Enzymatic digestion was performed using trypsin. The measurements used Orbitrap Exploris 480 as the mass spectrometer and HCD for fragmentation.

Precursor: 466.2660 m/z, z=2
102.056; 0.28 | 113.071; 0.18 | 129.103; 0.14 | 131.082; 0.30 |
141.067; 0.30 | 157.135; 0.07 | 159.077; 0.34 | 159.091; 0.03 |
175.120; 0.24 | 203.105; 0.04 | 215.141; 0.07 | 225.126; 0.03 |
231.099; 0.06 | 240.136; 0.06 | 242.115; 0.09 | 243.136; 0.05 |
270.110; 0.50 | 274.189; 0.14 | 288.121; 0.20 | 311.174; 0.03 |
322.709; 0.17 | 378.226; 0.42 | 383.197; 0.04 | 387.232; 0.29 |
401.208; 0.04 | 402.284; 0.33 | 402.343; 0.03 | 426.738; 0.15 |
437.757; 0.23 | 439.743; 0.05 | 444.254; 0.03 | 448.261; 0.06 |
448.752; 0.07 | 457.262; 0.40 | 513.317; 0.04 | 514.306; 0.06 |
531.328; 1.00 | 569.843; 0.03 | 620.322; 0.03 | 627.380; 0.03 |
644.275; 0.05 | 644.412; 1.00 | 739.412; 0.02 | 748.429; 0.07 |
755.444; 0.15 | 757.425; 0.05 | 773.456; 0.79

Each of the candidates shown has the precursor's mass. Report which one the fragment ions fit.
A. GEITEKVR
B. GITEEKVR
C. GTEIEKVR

C, GTEIEKVR. Matched b and y fragment ions: 6 for A, 6 for B and 12 for C.

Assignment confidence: 0.99
Ion assignments:
mz,ion
102.056,Imm-E
131.082,a2
141.067,b2-H2O
159.077,b2
175.120,y1
203.105,internal TE-CO
215.141,internal EI-CO
225.126,internal EI-H2O
231.099,internal TE
243.136,internal EI
270.110,b3-H2O
274.189,y2
288.121,b3
322.709,y5 2+
378.226,y6-H2O 2+
383.197,b4-H2O
387.232,y6 2+
401.208,b4
402.284,y3
437.757,y7 2+
457.262,parent-H2O 2+
513.317,y4-H2O
514.306,y4-NH3
531.328,y4
627.380,y5-NH3
644.412,y5
755.444,y6-H2O
773.456,y6